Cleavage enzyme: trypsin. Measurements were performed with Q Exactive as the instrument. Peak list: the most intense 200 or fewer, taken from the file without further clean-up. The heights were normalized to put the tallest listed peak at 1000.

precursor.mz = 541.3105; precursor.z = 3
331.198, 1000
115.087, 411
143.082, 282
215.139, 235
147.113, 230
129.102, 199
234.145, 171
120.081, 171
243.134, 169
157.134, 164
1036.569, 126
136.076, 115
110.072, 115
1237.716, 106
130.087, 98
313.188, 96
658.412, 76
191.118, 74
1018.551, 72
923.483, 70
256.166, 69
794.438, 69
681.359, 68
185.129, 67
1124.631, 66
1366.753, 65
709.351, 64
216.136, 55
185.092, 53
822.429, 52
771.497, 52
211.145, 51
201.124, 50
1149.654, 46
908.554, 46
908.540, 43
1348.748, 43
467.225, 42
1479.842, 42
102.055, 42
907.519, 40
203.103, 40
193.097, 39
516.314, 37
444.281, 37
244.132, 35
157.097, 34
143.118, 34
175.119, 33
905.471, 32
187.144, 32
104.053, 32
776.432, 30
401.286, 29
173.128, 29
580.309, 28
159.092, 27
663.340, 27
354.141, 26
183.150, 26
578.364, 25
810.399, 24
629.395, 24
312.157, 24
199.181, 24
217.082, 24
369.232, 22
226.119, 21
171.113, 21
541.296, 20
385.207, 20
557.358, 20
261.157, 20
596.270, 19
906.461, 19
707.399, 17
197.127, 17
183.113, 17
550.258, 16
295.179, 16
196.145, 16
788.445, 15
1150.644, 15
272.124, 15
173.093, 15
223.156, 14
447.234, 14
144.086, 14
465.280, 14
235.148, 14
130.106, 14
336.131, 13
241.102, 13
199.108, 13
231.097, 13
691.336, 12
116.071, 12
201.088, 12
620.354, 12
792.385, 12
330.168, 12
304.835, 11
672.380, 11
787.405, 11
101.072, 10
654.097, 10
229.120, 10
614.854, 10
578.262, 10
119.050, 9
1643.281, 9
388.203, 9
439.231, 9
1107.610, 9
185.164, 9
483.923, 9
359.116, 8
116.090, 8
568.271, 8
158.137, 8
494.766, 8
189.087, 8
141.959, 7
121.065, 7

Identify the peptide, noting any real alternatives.
AALELSEHITLIPSK
Est. probability: 0.99

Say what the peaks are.
imm. E (102.055), imm. H (110.072), a2 (115.087), a2+i (116.090), y1-H2O (129.102), y1-NH3 (130.087), y1-H2O+i (130.106), b2 (143.082), b2+i (144.086), y1 (147.113), y3-H2O(2+) (157.097), internal AL-CO (157.134), internal AL-CO+i (158.137), internal LS-CO (173.128), internal LS-H2O (183.113), internal IP-CO (183.150), internal PS (185.092), internal AL (185.129), internal IT-CO (187.144), internal SE-CO (189.087), internal IT-H2O (197.127), internal LS (201.124), internal IP (211.145), internal IT (215.139), y2-H2O (216.136), internal SE (217.082), y2 (234.145), y2+i (235.148), internal LE (243.134), b3 (256.166), internal ELS-H2O (312.157), y3-H2O (313.188), internal ELS (330.168), y3 (331.198), internal SEH-H2O (336.131), internal SEH (354.141), b4 (385.207), y4 (444.281), internal HITL (465.280), internal LSEH (467.225), y6 (658.412), y7 (771.497), y8 (908.554), y10-NH3 (1107.610), y10 (1124.631), y11 (1237.716), y12-H2O (1348.748), y12 (1366.753), y13 (1479.842)

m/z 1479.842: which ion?
It is y13 at m/z 1479.842: the last 13 residues (LELSEHITLIPSK), charge 1+.